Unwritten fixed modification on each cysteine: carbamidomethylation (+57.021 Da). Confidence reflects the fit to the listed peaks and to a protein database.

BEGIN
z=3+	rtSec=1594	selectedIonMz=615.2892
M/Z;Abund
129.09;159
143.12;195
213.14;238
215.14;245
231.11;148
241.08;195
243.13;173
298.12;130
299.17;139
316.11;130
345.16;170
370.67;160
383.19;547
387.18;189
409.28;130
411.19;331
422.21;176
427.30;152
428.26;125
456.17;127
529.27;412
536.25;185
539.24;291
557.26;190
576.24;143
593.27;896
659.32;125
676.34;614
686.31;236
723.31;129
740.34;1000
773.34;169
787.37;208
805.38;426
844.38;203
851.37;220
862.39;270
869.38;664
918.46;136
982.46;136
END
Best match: EEGIQFSAIEFGNM[Oxidation]QK
Assignment confidence: 0.99
Also possible: none in contention
Modifications: oxidation on M14 | Cleavages seen: 8 of 15 | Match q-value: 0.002 | Source protein: Mucin-2 (Muc2, Q80Z19) | Species: Mus musculus | Precursor neutral mass: 1842.846 Da | Specificity: one end was not made by the enzyme | Residues the ladder does not order: E1-G3, I4-Q5, F6-A8, M14-K16
What each peak is:
m/z 215.14: int(IE-CO)
m/z 241.08: b2-H2O
m/z 243.13: int(IE)
m/z 299.17: int(GIQ)
m/z 316.11: b3
m/z 370.67: y6++
m/z 411.19: b4-H2O
m/z 422.21: y3
m/z 529.27: y5-CH4SO
m/z 536.25: y4
m/z 539.24: b5-H2O
m/z 557.26: b5
m/z 576.24: y5-NH3
m/z 593.27: y5
m/z 676.34: y6-CH4SO
m/z 686.31: b6-H2O
m/z 723.31: y6-NH3
m/z 740.34: y6
m/z 773.34: b7-H2O
m/z 805.38: y7-CH4SO
m/z 844.38: b8-H2O
m/z 851.37: y7-H2O
m/z 862.39: b8
m/z 869.38: y7
m/z 918.46: y8-CH4SO
m/z 982.46: y8

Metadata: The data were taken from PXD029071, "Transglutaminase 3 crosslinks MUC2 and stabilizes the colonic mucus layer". This one is from Mus musculus. Colonic mucus scraped, reduced, separated by composite agarose-PAGE, Alcian Blue stained; MUC2 bands excised, reduced/alkylated, in-gel digested with trypsin then AspN, C18 stage-tip desalted; LC-MS/MS on Q Exactive HF. Experimental condition: strain: C57BL/6N; material: colonic mucus, MUC2 gel band; genotype: wild type. Proteolysis was carried out with trypsin. Data were collected on Q Exactive HF.